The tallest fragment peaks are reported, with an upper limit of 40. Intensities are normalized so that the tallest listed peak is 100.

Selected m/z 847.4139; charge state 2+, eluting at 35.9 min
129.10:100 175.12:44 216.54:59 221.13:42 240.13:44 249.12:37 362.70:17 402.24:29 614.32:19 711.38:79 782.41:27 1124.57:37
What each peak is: y1 175.12, y3 402.24, y5 614.32, y6 711.38, y7 782.41, b2 249.12, y11-CH4SO 1124.57, a2 221.13, internal AAP 240.13
Proposed peptide: TFEKSTM[Oxidation]AAPPDNLR [0.90]
Modifications: oxidation on M7 | Chemical formula: C72H116N20O25S | Monoisotopic mass: 1692.8141 Da | Share of listed intensity explained: 67% | Bond coverage: 6 of 14 | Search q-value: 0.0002 | Measured neutral mass: 1692.813 Da

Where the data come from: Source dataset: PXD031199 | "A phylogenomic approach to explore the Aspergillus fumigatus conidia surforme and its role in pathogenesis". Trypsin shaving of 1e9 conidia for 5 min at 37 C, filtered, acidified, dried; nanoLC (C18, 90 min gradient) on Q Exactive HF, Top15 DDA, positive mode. Recorded for this sample: material: conidial surface peptides (trypsin shaving); medium: potato dextrose agar. Peptides were produced with trypsin as the protease. Source instrument: Q Exactive HF.